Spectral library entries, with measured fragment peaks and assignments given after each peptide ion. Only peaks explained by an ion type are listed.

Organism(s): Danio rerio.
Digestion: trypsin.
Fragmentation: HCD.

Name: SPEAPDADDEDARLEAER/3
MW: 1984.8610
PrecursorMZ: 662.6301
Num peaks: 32
157.097 27 a2
167.082 4 b2-H2O
175.119 15 y1
185.092 32 b2
199.108 8 int(PE-CO)
201.087 4 int(EA)
213.087 5 int(PD)
215.139 38 int(LE-CO)
227.103 16 int(PE)
243.134 25 int(LE)
284.124 3 int(APD)
296.122 10 b3-H2O
298.140 9 int(PEA)
314.135 36 b3
357.177 5 a4
367.162 5 b4-H2O
385.172 11 b4
399.151 3 int(PDAD)
422.736 28 y7++
544.771 15 y9++
602.284 20 y10++
617.327 4 y5
633.618 4 y17+++
659.798 4 y11++
695.317 35 y12++
752.831 14 y13++
792.847 6 y14-NH3++
801.357 100 y14++
836.875 31 y15++
844.466 5 y7
892.391 9 y16-H2O++
901.397 18 y16++
Reliability: 0.99

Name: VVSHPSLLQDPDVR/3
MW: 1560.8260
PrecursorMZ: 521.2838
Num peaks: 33
171.150 22 a2
173.129 8 int(SL-CO)
175.119 18 y1
185.093 7 int(PS)
197.104 6 int(SH-CO)
199.145 6 b2
201.124 9 int(SL)
213.087 7 int(DP)
225.099 18 int(SH)
243.638 21 y4++
244.093 11 int(QD)
257.161 4 y2-NH3
274.188 100 y2
298.177 5 int(PSL)
372.189 7 y3-NH3
389.214 8 y3
395.241 6 a4
405.226 4 b4-H2O
423.236 15 b4
486.268 71 y4
589.310 5 b6-H2O
601.295 18 y5
607.320 9 b6
692.410 12 a7
702.396 18 b7-H2O
712.327 10 y6-NH3
720.406 28 b7
729.355 21 y6
805.495 4 a8
833.490 12 b8
842.436 4 y7
1122.583 4 y10-NH3
1139.609 13 y10
Reliability: 0.99

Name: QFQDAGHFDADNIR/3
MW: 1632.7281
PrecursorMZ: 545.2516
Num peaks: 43
167.093 11 int(GH-CO)
175.119 22 y1
195.088 16 int(GH)
244.094 5 int(QD)
248.140 17 a2
257.141 3 int(HF-CO)
258.124 15 b2-H2O
259.109 15 b2-NH3
266.125 9 int(AGH)
276.135 8 b2
285.137 4 int(HF)
288.204 6 y2
381.153 8 int(DAGH)
383.668 12 b7-H2O++
386.182 5 b3-H2O
387.167 9 b3-NH3
402.247 28 y3
494.237 36 y8++
501.210 14 b4-H2O
514.716 8 b9-H2O++
517.275 12 y4
522.747 18 y9++
539.248 18 p-H2O+++
558.267 21 y10++
572.247 4 b5-H2O
588.311 42 y5
606.777 4 y11-H2O++
607.273 5 y11-NH3++
607.749 4 b11-H2O++
615.780 21 y11++
629.269 30 b6-H2O
670.804 12 y12-H2O++
671.297 45 y12-NH3++
679.808 5 y12++
686.310 3 y6-NH3
703.339 70 y6
753.351 3 y13++
766.328 4 b7-H2O
850.407 100 y7
987.468 7 y8
1044.489 9 y9
1115.532 3 y10
1230.556 4 y11
Reliability: 0.99

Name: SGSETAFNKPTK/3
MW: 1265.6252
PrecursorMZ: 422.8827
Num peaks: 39
145.061 93 b2
145.098 32 int(TA-CO)
147.113 32 y1
173.093 17 int(TA)
189.088 51 int(SE-CO)
199.072 7 int(SE-H2O)
199.109 11 int(PT)
214.082 7 b3-H2O
217.083 52 int(SE)
226.156 7 int(KP)
230.150 6 y2-H2O
232.094 10 b3
243.146 22 int(NK)
248.161 23 y2
262.119 12 int(FN)
300.120 13 int(SET-H2O)
318.130 10 int(SET)
327.204 12 y3-H2O
333.158 9 int(AFN)
343.127 6 b4-H2O
345.214 100 y3
367.714 18 y6++
390.215 10 int(FNK)
403.233 22 y7++
434.204 7 int(TAFN)
444.174 9 b5-H2O
453.756 31 y8++
473.309 31 y4
509.273 20 y9-H2O++
518.274 6 y9++
552.790 10 y10-H2O++
561.795 14 y10++
581.301 8 y11-H2O++
587.353 41 y5
590.304 11 y11++
717.396 7 y6-NH3
734.422 85 y6
805.459 53 y7
906.506 48 y8
Reliability: 0.99